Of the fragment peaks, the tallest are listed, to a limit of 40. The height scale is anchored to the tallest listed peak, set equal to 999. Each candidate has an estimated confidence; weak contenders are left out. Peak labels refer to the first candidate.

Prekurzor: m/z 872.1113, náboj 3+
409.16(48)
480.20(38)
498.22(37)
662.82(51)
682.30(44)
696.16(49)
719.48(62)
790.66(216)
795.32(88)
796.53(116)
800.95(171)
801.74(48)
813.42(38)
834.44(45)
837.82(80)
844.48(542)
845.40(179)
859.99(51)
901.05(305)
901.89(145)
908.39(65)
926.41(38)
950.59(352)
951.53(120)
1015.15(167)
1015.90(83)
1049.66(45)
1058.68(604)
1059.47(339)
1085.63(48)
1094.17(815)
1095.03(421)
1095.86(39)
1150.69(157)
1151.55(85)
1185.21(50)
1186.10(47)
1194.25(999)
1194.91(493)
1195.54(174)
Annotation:
ion	m/z
y3	409.16
b5	498.22
y11^2	662.82
y12^2	719.48
y21-H2O^3	790.66
b8-H2O	795.32
y21^3 or b8-NH3	796.53
y13^2	800.95
b8	813.42
y14^2	844.48
y15^2	901.05
b9	926.41
y16^2	950.59
y17^2	1015.15
y18-H2O^2	1049.66
y18^2	1058.68
y19^2	1094.17
y20^2	1150.69
y21^2	1194.25
Rank 1: LLSIASEVLSYLQAYEEASHYAR at M+1 (90%)
Theoretical neutral mass: 2612.3122 Da; Share of listed intensity explained: 65%; Observed mass: 2613.312 Da (M+1 peak); Order taken from the database: Q13-H20, Y21-R23

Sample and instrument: The proteins had been digested by trypsin. Fragment ions were generated by CID. MS2 resolution: low (0.5 m/z tolerance).